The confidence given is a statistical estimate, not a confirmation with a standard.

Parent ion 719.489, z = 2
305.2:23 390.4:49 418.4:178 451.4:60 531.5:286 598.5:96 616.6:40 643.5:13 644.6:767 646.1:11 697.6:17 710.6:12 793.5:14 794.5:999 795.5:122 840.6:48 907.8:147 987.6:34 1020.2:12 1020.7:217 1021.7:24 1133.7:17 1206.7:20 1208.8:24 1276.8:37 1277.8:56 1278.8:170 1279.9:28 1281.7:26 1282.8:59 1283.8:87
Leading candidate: [+304.2071]-ILIPVFK[+304.2071]
Confidence: firm
PTMs: a TMTpro tag on the N-terminus and a TMTpro tag on K7
Elemental formula: C59[13C]14H122N10[15N]4O14
Theoretical neutral mass: 1436.9616 Da
Explained intensity: 83%
Bonds covered: 6 of 6
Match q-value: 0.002
From protein: ATP-citrate synthase (Acly, Q91V92)
Protein positions: 538-544
Taxon: Mus musculus
Observed mass: 1436.963 Da
Peptide ends: one end was not made by the enzyme
Residues whose order the peaks leave open: none
Peak identities:
305.2 23 ?
390.4 49 a(1)
418.4 178 b(1)
451.4 60 y(1)
531.5 286 b(2)
598.5 96 y(2)
616.6 40 a(3)
643.5 13 ?
644.6 767 b(3)
646.1 11 ?
697.6 17 y(3)
710.6 12 ?
793.5 14 ?
794.5 999 y(4)
795.5 122 y(4) M+1
840.6 48 b(5)
907.8 147 y(5)
987.6 34 b(6)
1020.2 12 ?
1020.7 217 y(6)
1021.7 24 y(6) M+1
1133.7 17 ?
1206.7 20 ?
1208.8 24 ?
1276.8 37 ?
1277.8 56 ?
1278.8 170 ?
1279.9 28 ?
1281.7 26 ?
1282.8 59 ?
1283.8 87 ?

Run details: Taxonomy: Mus musculus. Conditions of this sample: material: retina; mixed conditions: nine mouse strains at 4, 12 and 18 months, both sexes, plus pooled carrier channel. Digestion: trypsin. Acquired on Orbitrap Eclipse with CID. Fragment m/z values are accurate only to about 0.5.